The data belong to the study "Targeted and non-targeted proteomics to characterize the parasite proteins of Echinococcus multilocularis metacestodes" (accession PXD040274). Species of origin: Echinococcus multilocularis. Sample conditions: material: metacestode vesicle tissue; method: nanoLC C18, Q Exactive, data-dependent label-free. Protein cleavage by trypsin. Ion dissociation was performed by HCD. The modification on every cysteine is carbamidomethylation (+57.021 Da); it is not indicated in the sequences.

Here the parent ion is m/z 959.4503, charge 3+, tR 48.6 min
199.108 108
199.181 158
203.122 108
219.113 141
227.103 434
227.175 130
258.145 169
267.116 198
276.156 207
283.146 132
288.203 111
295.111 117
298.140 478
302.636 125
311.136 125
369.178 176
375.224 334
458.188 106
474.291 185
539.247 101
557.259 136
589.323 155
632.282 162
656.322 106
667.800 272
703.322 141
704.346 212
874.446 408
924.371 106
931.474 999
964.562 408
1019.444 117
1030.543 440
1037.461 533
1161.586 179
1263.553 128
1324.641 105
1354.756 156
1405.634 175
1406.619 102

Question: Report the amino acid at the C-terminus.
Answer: That is lysine (K).

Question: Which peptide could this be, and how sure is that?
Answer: ILSGEMDQYPEAAFYMVGGIDDVVEK
Match confidence: almost certain

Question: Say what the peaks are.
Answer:
199.108  internal-PE-CO
199.181  a2+
219.113  internal-AF
227.103  internal-PE
227.175  b2+
258.145  y2-H2O+
267.116  internal-YM-CO
276.156  y2+
295.111  internal-YM
298.140  internal-PEA
369.178  internal-PEAA
375.224  y3+
474.291  y4+
589.323  y5+
704.346  y6+
874.446  y8+
931.474  y9+
1019.444  b9-H2O+
1030.543  y10+
1037.461  b9+
1161.586  y11+
1263.553  b11+
1324.641  y12+
1405.634  b13+